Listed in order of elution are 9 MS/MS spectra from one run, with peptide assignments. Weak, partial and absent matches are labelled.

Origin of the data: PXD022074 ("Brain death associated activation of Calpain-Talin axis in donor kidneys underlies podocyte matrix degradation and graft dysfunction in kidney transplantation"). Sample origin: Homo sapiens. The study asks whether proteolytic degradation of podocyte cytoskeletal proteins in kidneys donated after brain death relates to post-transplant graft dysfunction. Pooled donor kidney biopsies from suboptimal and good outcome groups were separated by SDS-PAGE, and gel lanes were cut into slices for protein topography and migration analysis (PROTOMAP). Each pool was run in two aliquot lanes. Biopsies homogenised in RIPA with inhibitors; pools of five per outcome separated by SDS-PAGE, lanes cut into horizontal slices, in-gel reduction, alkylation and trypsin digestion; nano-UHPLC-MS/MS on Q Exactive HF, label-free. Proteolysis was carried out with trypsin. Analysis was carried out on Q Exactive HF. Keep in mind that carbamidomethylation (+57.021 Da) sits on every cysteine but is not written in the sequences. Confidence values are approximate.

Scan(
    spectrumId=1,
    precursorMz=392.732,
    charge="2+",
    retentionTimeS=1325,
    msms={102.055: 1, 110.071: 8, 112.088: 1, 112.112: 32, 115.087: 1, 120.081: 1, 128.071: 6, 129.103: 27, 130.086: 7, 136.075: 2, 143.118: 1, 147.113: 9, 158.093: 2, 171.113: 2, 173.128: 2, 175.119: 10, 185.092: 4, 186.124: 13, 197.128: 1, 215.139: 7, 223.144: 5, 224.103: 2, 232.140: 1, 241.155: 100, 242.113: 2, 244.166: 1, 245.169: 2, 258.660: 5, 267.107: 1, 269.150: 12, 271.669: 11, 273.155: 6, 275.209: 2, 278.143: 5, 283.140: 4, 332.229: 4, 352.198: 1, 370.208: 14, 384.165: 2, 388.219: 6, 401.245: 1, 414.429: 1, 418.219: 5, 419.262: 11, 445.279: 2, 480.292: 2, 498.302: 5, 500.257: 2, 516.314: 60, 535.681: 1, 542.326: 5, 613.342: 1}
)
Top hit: no reliable match

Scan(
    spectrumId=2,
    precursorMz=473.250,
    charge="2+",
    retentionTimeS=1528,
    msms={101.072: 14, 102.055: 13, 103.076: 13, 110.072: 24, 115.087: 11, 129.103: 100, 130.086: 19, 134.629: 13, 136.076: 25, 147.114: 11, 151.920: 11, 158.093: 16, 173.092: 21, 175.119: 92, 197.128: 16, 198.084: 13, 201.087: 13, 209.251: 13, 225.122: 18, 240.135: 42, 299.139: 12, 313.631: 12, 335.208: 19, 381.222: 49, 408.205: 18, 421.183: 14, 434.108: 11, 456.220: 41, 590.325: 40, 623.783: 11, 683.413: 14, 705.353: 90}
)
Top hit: not identified

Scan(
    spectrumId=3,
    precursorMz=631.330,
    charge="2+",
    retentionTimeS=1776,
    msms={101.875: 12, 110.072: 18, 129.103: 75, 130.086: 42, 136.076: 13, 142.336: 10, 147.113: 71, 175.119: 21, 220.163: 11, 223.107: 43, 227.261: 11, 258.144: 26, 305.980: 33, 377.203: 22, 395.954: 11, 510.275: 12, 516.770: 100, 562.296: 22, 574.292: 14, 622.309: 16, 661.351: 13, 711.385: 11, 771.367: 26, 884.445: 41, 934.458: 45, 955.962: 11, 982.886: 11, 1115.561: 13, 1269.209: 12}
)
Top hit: none found

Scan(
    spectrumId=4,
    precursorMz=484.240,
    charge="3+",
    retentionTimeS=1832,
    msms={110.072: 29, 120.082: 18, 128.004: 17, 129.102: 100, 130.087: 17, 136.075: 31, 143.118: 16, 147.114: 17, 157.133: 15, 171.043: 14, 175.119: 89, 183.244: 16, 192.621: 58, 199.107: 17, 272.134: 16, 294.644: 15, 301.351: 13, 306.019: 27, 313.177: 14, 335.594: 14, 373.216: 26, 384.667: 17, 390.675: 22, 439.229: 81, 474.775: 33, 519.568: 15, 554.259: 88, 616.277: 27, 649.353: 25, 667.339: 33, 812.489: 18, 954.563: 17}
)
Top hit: TPKECPAIDYTR
How sure: probable
Explained peaks: 175.119 (y1); 439.229 (y3); 554.259 (y4); 667.339 (y5); 199.107 (b2); 616.277 (b5); 136.075 (imm. Y)

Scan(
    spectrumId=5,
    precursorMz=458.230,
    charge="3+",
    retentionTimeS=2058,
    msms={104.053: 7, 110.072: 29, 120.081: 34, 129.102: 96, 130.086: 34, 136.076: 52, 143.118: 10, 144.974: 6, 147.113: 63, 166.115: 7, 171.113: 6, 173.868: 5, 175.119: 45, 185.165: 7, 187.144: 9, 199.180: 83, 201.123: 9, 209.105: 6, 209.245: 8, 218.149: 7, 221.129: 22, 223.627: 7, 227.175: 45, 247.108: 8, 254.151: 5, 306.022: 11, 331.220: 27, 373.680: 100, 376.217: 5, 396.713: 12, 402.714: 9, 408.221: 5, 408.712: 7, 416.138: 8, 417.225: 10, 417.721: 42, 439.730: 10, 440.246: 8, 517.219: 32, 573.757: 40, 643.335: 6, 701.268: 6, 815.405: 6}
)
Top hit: LLIDGDGAGDDRR
How sure: likely
Explained peaks: 175.119 (y1); 331.220 (y2); 166.115 (y2++); 223.627 (y3++); 373.680 (y7++); 517.219 (y10++); 573.757 (y11++); 227.175 (b2); 199.180 (a2)

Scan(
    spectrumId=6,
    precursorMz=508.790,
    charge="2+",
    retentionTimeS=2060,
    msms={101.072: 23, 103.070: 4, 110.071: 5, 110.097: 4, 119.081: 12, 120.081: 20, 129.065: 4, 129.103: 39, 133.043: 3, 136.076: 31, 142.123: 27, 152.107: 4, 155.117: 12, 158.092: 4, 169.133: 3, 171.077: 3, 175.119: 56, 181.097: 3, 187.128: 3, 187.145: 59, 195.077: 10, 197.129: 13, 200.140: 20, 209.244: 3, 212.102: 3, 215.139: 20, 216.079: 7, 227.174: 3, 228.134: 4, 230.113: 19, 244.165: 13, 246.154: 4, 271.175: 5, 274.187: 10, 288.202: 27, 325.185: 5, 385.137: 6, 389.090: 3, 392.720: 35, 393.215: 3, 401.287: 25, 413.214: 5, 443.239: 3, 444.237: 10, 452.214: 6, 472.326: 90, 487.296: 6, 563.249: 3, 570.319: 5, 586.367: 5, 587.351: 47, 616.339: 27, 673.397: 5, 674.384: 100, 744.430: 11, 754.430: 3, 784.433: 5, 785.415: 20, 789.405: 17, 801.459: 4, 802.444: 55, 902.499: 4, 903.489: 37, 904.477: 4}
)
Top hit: LTENLSALR
How sure: probable
Explained peaks: 175.119 (y1); 288.202 (y2); 673.397 (y6); 802.444 (y7); 903.489 (y8); 215.139 (b2); 158.092 (y1-NH3); 271.175 (y2-NH3); 784.433 (y7-H2O); 785.415 (y7-NH3); 392.720 (y7-H2O++); 393.215 (y7-NH3++); 443.239 (y8-H2O++); 197.129 (b2-H2O); 187.145 (a2)

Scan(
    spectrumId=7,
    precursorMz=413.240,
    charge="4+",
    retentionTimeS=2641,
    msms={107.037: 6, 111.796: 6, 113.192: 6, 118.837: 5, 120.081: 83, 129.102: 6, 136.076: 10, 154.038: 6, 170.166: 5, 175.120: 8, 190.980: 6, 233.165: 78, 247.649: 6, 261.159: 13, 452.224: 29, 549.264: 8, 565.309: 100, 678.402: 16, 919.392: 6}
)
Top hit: HLNSILVLDLRDNK
How sure: likely
Explained peaks: 261.159 (y2); 452.224 (b4); 565.309 (b5); 678.402 (b6); 129.102 (y1-H2O)

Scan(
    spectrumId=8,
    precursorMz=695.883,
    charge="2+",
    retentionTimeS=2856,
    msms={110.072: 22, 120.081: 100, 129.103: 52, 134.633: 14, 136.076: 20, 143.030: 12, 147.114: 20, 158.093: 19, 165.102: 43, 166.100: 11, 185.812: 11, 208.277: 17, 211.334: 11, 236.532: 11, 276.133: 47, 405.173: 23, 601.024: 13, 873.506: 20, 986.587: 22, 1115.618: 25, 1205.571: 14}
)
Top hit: FQELLQDLEKK
How sure: probable
Explained peaks: 147.114 (y1); 873.506 (y7); 986.587 (y8); 1115.618 (y9); 276.133 (b2); 405.173 (b3); 129.103 (y1-H2O); 120.081 (imm. F)

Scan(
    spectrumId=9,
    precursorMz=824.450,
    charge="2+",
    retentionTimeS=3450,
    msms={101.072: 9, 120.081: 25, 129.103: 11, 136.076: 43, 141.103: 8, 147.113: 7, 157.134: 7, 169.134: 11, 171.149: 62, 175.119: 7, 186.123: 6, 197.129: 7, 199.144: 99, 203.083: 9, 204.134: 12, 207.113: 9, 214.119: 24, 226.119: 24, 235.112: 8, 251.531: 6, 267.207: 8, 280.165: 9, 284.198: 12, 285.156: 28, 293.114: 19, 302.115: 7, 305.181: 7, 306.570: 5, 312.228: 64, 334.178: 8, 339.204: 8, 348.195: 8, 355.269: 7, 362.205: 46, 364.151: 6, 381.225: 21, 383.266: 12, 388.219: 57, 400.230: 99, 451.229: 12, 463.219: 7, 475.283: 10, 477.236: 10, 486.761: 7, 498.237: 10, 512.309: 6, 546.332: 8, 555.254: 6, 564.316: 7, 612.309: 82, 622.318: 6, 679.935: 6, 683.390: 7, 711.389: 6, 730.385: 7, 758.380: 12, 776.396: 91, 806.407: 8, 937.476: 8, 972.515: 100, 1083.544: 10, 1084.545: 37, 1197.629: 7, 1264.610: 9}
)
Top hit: no confident match